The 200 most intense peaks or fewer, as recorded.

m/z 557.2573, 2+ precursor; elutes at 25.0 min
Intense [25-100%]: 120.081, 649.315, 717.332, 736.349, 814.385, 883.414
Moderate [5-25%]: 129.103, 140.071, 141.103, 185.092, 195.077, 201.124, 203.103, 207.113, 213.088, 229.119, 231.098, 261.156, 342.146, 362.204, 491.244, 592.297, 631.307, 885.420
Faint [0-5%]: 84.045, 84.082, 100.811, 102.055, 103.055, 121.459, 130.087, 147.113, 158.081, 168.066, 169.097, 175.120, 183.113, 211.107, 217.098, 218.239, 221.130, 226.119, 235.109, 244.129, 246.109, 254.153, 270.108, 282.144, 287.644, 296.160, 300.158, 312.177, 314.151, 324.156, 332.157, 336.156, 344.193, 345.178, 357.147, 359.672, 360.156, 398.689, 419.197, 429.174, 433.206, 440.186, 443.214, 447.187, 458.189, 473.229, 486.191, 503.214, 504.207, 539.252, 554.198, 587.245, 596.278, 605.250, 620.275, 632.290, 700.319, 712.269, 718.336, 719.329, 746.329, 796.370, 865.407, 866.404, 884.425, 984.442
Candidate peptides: {"ETFSGTETNK": "99%"}
Modifications: none
Calculated mass: 1112.4986 Da
Precursor mass error: +1.3 ppm
Share of listed intensity explained: 53%
Backbone bonds with an ion: 8 of 9
Source protein: GTP:AMP phosphotransferase AK3, mitochondrial (AK3, Q9UIJ7)
Organism: Homo sapiens
Measured neutral mass: 1112.500 Da
Order taken from the database: E1-T2
Assignments: 84.045 [E-H2O immonium], 84.082 [K-NH3 immonium], 102.055 [a_1], 120.081 [F immonium], 129.103 [y_1-H2O], 130.087 [y_1-NH3], 147.113 [y_1], 203.103 [a_2], 207.113 [int. FS-CO], 213.088 [b_2-H2O], 217.098 [int. FS-H2O], 231.098 [b_2], 235.109 [int. FS], 244.129 [y_2-NH3], 246.109 [int. SGT], 261.156 [y_2], 287.644 [y_5-H2O++], 336.156 [int. TFS], 344.193 [y_3-H2O], 345.178 [y_3-NH3], 359.672 [y_7-H2O++], 360.156 [b_3-H2O], 362.204 [y_3], 433.206 [y_8-H2O++], 447.187 [b_4-H2O], 491.244 [y_4], 504.207 [b_5-H2O], 592.297 [y_5], 631.307 [y_6-H2O], 632.290 [y_6-NH3], 649.315 [y_6], 736.349 [y_7], 865.407 [y_8-H2O], 866.404 [y_8-H2O 13C], 883.414 [y_8], 884.425 [y_8 13C]

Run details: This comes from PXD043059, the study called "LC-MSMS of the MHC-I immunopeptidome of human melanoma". This sample is of Homo sapiens origin. Sample conditions: extract: MHC class I immunoprecipitated peptides. Take into account that no protease digestion was applied to these peptides. Mass spectrometer used: orbitrap.